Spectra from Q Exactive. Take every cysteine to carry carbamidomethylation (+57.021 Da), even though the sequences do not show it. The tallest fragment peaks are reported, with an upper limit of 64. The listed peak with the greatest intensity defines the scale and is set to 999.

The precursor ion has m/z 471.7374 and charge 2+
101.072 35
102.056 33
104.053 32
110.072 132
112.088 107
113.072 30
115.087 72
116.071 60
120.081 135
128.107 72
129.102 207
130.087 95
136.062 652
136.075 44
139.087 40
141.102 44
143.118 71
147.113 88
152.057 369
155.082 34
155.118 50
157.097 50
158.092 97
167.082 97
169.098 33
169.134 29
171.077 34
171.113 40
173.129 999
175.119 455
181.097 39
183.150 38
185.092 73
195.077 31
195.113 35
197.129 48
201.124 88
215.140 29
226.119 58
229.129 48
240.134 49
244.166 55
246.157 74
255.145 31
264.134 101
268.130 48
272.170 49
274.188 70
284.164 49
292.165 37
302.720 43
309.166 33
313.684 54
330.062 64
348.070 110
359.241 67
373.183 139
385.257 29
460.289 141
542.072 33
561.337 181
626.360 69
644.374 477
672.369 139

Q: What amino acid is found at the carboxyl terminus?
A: R = arginine.

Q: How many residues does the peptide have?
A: 8 amino acid residues.

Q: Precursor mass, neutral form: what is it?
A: It comes to 941.460 Da, via (m/z − 1.00728) × 2.

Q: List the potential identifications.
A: SIT[+79.9663]TTLAR
Certainty: 95%

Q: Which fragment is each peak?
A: R-NH3 immonium (112.088), y1-NH3 (158.092), a2 (173.129), y1 (175.119), b2 (201.124), y2-NH3 (229.129), y2 (246.157), y5-H2O(2+) (272.170), b3-H3PO4 (284.164), y3 (359.241), y4 (460.289), y5 (561.337), y6-H3PO4 (644.374)

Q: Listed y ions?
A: y1, y2, y3, y4 and y5.

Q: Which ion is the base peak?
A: The peak at m/z 173.129 belongs to a2, i.e. the first 2 residues (SI), charge 1+, minus CO.

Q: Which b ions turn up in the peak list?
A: b2.

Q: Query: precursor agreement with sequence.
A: The m/z should be 471.7364 in theory, so the error is +2.1 ppm.